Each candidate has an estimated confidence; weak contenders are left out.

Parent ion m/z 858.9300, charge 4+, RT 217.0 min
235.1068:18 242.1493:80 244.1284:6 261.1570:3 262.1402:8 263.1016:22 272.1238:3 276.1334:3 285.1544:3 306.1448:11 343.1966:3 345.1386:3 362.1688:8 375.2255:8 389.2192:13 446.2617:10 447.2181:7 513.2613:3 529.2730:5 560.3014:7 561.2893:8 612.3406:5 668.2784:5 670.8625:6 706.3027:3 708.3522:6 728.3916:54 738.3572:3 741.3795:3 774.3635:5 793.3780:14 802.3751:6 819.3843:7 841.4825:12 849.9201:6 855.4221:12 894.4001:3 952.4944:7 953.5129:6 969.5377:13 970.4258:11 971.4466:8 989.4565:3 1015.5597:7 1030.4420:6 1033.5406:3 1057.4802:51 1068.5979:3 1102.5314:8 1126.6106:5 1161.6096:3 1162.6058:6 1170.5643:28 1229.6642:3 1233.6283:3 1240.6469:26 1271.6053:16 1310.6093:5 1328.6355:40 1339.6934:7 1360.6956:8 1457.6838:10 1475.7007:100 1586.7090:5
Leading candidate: LFDYMNSQSKFKVKIQFGTLSDFFDALDK (confidence 90%)
Modifications: none | Formula: C160H238N36O46S | Monoisotopic mass: 3431.7112 Da | Precursor error: -5.9 ppm | Bond coverage: 13 of 28 | From protein: Alpha-mannosidase 2 (MAN2A1, Q16706) | Protein's organism: Homo sapiens | Observed mass: 3431.691 Da | Order taken from the database: L1-F2, D3-I15, S21-D22, D28-K29
Assignments: 262.1402 is y2 +DK; 375.2255 is y3 +L; 446.2617 is y4 +A; 561.2893 is y5 +D; 708.3522 is y6 +F; 855.4221 is y7 +F; 1057.4802 is y9 +SD; 1170.5643 is y10 +L; 1271.6053 is y11 +T; 1328.6355 is y12 +G; 1475.7007 is y13 +F; 738.3572 is y13²⁺; 802.3751 is y14²⁺ +Q; 261.1570 is b2 +LF; 244.1284 is y2-H2O; 1310.6093 is y12-H2O; 1457.6838 is y13-H2O; 1586.7090 is y14-NH3; 793.3780 is y14-H2O²⁺; 849.9201 is y15-H2O²⁺; 235.1068 is internal FD-CO; 242.1493 is internal IQ; 263.1016 is internal FD; 276.1334 is internal QF; 306.1448 is internal FGT; 389.2192 is internal IQF

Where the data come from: Taxon: Homo sapiens. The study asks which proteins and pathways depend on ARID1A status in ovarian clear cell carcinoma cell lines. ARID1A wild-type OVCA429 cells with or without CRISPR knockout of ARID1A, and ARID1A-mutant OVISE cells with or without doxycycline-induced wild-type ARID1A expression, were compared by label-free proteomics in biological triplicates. Experimental condition: material: cultured cells; medium: RPMI 1640 with 10% fetal calf serum. Precursors were fragmented using HCD.